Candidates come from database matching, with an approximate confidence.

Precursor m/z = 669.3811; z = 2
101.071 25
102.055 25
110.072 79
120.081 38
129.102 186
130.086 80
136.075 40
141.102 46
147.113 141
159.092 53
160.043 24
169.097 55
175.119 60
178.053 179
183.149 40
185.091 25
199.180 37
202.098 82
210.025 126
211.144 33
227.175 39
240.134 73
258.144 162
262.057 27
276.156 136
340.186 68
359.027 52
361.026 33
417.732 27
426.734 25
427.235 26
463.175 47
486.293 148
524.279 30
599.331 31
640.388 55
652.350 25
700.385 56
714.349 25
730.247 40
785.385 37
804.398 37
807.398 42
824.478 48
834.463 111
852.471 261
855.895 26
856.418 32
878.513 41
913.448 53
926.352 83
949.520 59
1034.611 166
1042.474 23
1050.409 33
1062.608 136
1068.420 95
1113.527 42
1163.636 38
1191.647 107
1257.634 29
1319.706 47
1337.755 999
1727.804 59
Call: VNNRALPSPIEK, probability 85%
Elemental formula: C58H100N18O18; Calculated monoisotopic mass: 1336.7463 Da; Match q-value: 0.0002; Observed mass: 1336.748 Da; Order not shown by the fragments: V1-S8
Explained peaks:
1337.755 → parent
852.471 → b8
129.102 → y1-H2O
1034.611 → a10
258.144 → y2-H2O
486.293 → y4
147.113 → y1
1062.608 → b10
276.156 → y2
834.463 → b8-H2O
1191.647 → b11
130.086 → y1-NH3
340.186 → int. PIE
949.520 → b9
824.478 → a8
417.732 → b8-H2O²⁺
427.235 → b8²⁺ 13C
102.055 → imm(E)
426.734 → b8²⁺

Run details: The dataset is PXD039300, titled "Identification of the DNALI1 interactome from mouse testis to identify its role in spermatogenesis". Origin (species): Mus musculus. enzyme=trypsin. The peak lists were processed by MaxQuant, which moves fragments of known charge to their 1+ m/z.